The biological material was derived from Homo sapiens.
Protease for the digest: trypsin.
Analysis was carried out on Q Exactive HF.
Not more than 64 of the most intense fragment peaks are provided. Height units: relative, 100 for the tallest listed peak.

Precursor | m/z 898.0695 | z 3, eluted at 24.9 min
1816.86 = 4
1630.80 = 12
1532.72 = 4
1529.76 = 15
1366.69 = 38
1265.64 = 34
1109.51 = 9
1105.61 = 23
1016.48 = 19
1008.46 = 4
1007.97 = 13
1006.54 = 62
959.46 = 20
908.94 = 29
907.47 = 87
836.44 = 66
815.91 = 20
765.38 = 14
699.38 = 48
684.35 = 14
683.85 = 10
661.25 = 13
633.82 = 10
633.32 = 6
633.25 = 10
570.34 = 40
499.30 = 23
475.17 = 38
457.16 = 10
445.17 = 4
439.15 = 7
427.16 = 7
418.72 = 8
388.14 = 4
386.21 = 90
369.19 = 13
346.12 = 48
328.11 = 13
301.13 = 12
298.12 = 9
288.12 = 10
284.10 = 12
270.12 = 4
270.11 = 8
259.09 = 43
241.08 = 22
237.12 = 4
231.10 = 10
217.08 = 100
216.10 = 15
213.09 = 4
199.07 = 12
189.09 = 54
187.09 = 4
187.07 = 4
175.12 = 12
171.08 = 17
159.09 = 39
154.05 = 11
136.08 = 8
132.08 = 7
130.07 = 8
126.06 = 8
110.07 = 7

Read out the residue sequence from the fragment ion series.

The precursor ion at m/z 898.0695 carries charge 3+, so its neutral mass is 2691.187 Da.

Reading from the C-terminal end, the y series starts at water plus a proton (19.018):
y1 175.12: +156.10 = R
y3 386.21: +211.09 = a gap (could be N + P, in either order)
y4 499.30: +113.09 = L/I
y5 570.34: +71.04 = A
y6 699.38: +129.04 = E
y7 836.44: +137.06 = H
y8 907.47: +71.03 = A
y9 1006.54: +99.07 = V
y10 1105.61: +99.07 = V
y11 1265.64: +160.03 = C(+57.02)
y12 1366.69: +101.05 = T
y13 1529.76: +163.07 = Y
y14 1630.80: +101.04 = T
y? 1816.86: +186.06 = a gap (could be W, or A + D, or E + G, in either order)
Between the last y ion and the whole peptide (MH+): 875.33 = a gap (residues unknown)

Stepping through the b ions from the N-terminus, beginning from a proton (1.007):
b2 217.08: +216.07 = a gap (could be D + T, or E + S, in either order)
b3 346.12: +129.04 = E
b4 475.17: +129.05 = E
b5 661.25: +186.08 = W

Across the two ladders, b 661.25 to the complement of y 1816.86: 215.09 = a gap (could be N + T, or Q + S, in either order)

Result: [216.07 Da]EEW[215.09 Da][186.06 Da]TYTC[Carbamidomethyl]VVAHEAL[211.09 Da]R, incomplete where a mass is shown. L is written for L/I.

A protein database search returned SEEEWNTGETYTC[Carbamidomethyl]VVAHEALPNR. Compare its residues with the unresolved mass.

216.07 = SE (calculated 216.075)
215.09 = NT (calculated 215.091)
186.06 = GE (calculated 186.064)
211.09 = PN (calculated 211.096)
Whole peptide: calculated 2691.187 Da, measured 2691.187.

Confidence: almost certain, 99%
Labelled peaks: y1 at 175.12; y3 at 386.21; y4 at 499.30; y5 at 570.34; y6 at 699.38; y7 at 836.44; y7 2+ at 418.72; y8 at 907.47; y9 at 1006.54; y10 at 1105.61; y11 at 1265.64; y12 at 1366.69; y12 2+ at 683.85; y13 at 1529.76; y13 2+ at 765.38; y14 at 1630.80; y14 2+ at 815.91; y16 at 1816.86; y16 2+ at 908.94; y17 2+ at 959.46; y18 2+ at 1016.48; y19 2+ at 1109.51; b2 at 217.08; b3 at 346.12; b4 at 475.17; b5 at 661.25; y3-NH3 at 369.19; y18-NH3 2+ at 1007.97; b2-H2O at 199.07; b3-H2O at 328.11; b4-H2O at 457.16; a2 at 189.09; a5 at 633.25; int GE at 187.07; int ET-H2O at 213.09; int NT at 216.10; int ET at 231.10; int EE-H2O at 241.08; int EE at 259.09; int TGE-H2O at 270.11; int TGE at 288.12; int WN at 301.13; int EEE at 388.14; int EEW-H2O at 427.16; int EEW at 445.17; Imm-H at 110.07; Imm-Y at 136.08; Imm-W at 159.09; y12 2+ isotope at 684.35